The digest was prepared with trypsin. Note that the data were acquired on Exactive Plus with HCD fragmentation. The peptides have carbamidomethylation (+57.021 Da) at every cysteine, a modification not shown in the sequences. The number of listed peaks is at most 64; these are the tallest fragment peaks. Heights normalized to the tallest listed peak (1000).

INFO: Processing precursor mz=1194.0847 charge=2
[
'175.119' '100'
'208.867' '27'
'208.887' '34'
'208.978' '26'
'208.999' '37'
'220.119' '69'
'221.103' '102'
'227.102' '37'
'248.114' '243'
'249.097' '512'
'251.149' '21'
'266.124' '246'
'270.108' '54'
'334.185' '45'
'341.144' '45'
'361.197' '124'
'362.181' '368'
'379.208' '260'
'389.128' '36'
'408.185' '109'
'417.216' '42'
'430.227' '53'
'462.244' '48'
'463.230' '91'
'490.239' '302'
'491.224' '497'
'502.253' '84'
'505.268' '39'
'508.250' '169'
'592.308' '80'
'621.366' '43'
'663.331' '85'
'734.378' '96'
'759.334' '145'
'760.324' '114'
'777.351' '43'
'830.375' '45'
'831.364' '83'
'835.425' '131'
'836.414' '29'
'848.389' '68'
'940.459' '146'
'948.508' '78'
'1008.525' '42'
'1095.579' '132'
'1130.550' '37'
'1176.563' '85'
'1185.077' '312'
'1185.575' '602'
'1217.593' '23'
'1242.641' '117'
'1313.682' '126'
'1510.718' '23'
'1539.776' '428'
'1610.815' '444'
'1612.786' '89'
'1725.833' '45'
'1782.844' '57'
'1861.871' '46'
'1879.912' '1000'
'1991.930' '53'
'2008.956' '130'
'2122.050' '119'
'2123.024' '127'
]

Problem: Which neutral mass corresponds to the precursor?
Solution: Applying (m/z − 1.00728) × 2 yields 2386.155 Da.

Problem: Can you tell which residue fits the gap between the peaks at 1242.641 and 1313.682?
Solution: Gap: 71.041 | Match: alanine (A) | Residue mass: 71.037

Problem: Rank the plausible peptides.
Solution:
- QHLEPGDAPEAFFLTAASSATAR 0.99

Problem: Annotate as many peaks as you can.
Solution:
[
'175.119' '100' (y1)
'208.867' '27' (n/a)
'208.887' '34' (n/a)
'208.978' '26' (n/a)
'208.999' '37' (n/a)
'220.119' '69' (n/a)
'221.103' '102' (n/a)
'227.102' '37' (internal-EP)
'248.114' '243' (b2-18)
'249.097' '512' (b2-17)
'251.149' '21' (internal-HL)
'266.124' '246' (b2)
'270.108' '54' (internal-PGD)
'334.185' '45' (n/a)
'341.144' '45' (internal-PGDA)
'361.197' '124' (b3-18)
'362.181' '368' (b3-17)
'379.208' '260' (b3)
'389.128' '36' (n/a)
'408.185' '109' (n/a)
'417.216' '42' (n/a)
'430.227' '53' (n/a)
'462.244' '48' (n/a)
'463.230' '91' (n/a)
'490.239' '302' (b4-18)
'491.224' '497' (b4-17)
'502.253' '84' (n/a)
'505.268' '39' (y5)
'508.250' '169' (b4)
'592.308' '80' (y6)
'621.366' '43' (n/a)
'663.331' '85' (n/a)
'734.378' '96' (y8)
'759.334' '145' (b7-18)
'760.324' '114' (b7-17)
'777.351' '43' (b7)
'830.375' '45' (b8-18)
'831.364' '83' (b8-17)
'835.425' '131' (y9)
'836.414' '29' (n/a)
'848.389' '68' (b8)
'940.459' '146' (y19(2+))
'948.508' '78' (y10)
'1008.525' '42' (n/a)
'1095.579' '132' (y11)
'1130.550' '37' (n/a)
'1176.563' '85' (n/a)
'1185.077' '312' (precursor-18(2+))
'1185.575' '602' (precursor-17(2+))
'1217.593' '23' (n/a)
'1242.641' '117' (y12)
'1313.682' '126' (y13)
'1510.718' '23' (n/a)
'1539.776' '428' (y15)
'1610.815' '444' (y16)
'1612.786' '89' (n/a)
'1725.833' '45' (y17)
'1782.844' '57' (n/a)
'1861.871' '46' (n/a)
'1879.912' '1000' (y19)
'1991.930' '53' (y20-17)
'2008.956' '130' (y20)
'2122.050' '119' (y21)
'2123.024' '127' (n/a)
]

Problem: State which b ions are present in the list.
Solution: b2, b3, b4, b7 and b8.

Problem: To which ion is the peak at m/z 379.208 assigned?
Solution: Peak at m/z 379.208, assigned b3: the first 3 residues (QHL), charge 1+.

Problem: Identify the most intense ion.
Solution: m/z: 1879.912 | Ion: y19 | Description: the last 19 residues (PGDAPEAFFLTAASSATAR), charge 1+